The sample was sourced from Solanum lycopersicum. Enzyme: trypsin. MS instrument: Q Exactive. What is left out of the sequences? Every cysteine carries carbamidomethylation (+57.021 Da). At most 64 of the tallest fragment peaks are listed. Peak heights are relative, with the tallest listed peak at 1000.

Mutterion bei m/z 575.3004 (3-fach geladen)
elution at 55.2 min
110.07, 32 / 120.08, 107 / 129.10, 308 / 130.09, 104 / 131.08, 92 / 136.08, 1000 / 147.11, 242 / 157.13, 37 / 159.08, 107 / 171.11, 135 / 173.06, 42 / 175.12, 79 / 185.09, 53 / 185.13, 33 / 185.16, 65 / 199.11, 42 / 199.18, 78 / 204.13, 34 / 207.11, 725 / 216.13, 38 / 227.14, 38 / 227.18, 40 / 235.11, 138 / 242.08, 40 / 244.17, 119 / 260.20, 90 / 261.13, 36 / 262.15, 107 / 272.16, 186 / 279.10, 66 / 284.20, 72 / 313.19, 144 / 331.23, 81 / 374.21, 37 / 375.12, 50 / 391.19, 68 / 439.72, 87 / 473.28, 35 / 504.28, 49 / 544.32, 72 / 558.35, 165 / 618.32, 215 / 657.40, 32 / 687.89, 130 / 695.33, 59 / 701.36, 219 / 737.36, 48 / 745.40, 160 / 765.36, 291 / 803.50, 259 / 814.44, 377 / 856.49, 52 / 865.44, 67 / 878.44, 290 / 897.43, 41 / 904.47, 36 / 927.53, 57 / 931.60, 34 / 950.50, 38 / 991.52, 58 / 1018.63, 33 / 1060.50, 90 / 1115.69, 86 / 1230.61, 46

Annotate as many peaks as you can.
147.11 [y1]; 260.20 [y2]; 331.23 [y3]; 803.50 [y7]; 931.60 [y8]; 1018.63 [y9]; 1115.69 [y10]; 558.35 [y10^2]; 687.89 [y13^2]; 745.40 [y14^2]; 235.11 [b2]; 129.10 [y1-H2O]; 130.09 [y1-NH3]; 207.11 [a2]; 157.13 [internal-AI-CO]; 171.11 [internal-VA]; 173.06 [internal-DG]; 185.09 [internal-PS]; 185.13 [internal-AI]; 216.13 [internal-SK]; 279.10 [internal-YD]; 284.20 [internal-VAI]; 313.19 [internal-PSK]; 374.21 [internal-PIY]; 375.12 [internal-DGSD]; 473.28 [internal-PIYV]; 544.32 [internal-PIYVA]; 657.40 [internal-PIYVAI]; 136.08 [Y immonium]

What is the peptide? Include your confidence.
AYDGSDPSKPIYVAIK
Chance of being right: 99%